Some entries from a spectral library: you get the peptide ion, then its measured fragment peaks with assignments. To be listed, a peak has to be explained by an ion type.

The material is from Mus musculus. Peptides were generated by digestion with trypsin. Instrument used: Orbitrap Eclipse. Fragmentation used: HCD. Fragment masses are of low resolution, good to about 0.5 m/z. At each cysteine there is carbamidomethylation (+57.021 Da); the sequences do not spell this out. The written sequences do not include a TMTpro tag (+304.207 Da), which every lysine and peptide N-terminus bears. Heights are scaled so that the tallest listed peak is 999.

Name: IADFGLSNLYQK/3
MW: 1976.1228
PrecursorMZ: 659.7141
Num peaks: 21
376.37 95 b4^2
390.43 86 a1
404.86 252 b5^2
418.38 236 b1
451.37 818 y1
452.44 192 y1+i
461.49 160 a2 or b6^2
489.58 98 b2
579.62 761 y2
604.49 451 b3
605.55 137 b3+i
742.67 546 y3
743.71 205 y3+i
751.56 245 b4
752.71 124 b4+i
808.63 999 b5
809.72 510 b5+i
855.62 77 y4
921.70 208 b6
922.69 140 b6+i
1008.73 123 b7
How sure: 99%

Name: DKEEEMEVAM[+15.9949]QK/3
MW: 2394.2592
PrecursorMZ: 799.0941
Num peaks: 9
420.52 192 b1
451.34 399 y1
452.31 133 y1+i
579.50 161 y2
620.48 307 b5^2
685.94 304 b6^2
726.61 157 y3
750.79 999 b7^2
835.42 234 b9^2
How sure: 99%